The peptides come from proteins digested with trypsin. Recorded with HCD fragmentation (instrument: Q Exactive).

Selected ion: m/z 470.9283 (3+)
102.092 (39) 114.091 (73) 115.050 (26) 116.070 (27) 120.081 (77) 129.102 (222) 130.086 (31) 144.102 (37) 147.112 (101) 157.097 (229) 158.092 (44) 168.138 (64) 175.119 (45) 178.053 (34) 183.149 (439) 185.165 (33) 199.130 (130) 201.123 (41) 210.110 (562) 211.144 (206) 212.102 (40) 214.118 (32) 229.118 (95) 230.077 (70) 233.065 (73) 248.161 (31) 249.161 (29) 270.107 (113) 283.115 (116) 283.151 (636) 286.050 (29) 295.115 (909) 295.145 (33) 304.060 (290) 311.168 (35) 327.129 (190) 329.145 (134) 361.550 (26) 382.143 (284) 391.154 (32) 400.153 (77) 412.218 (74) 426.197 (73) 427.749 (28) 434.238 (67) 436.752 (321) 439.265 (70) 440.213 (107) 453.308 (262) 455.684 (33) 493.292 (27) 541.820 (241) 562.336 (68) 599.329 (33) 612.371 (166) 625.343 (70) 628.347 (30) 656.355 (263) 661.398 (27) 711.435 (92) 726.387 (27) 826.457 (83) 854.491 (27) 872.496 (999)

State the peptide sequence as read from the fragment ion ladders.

Neutral mass 1409.763 Da (precursor m/z 470.9283, 3+).

y-ion series, C-terminus onward, starting at 19.018 (water plus a proton):
y1 147.112: +128.094 = K
y2 248.161: +101.049 = T
y3 434.238: +186.077 = W
y4 562.336: +128.098 = K
y5 661.398: +99.062 = V
y7 872.496: +211.098 = a mass that would fit N + P
Gap between the last y ion and the whole peptide (MH+): 538.27 = unidentified residues

Reading the b ions from the N-terminus, with a proton (1.007) as the start:
b ion 157.097: +156.090 = a mass that would fit R, or G + V
b ion 214.118: +57.021 = G
b ion 329.145: +115.027 = D
b ion 426.197: +97.052 = P

Across the two ladders, b 426.197 to the complement of y 872.496: 113.08 = L/I

Combined: (156.090 Da)GDPL(211.098 Da)VKWTK. These steps give only the mass of each gap. Each L may be isoleucine.

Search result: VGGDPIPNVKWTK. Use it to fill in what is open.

VG accounts for the 156.090 gap (calc. 156.090).
PN accounts for the 211.098 gap (calc. 211.096).
The peptide's calculated mass is 1409.767 Da.

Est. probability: 0.99
Assignments:
mz,ion
116.070,y2-NH3²⁺
129.102,a2
130.086,y1-NH3
147.112,y1
157.097,b2
214.118,b3
230.077,internal GGD
248.161,y2
270.107,internal GDP
311.168,internal PNV
327.129,internal GGDP
329.145,b4
426.197,b5
427.749,y7-H2O²⁺
434.238,y3
436.752,y7²⁺
439.265,internal PNVK
493.292,y8²⁺
541.820,y9²⁺
562.336,y4
599.329,y10²⁺
625.343,internal PNVKW
656.355,y12²⁺
661.398,y5
726.387,internal PNVKWT
854.491,y7-H2O
872.496,y7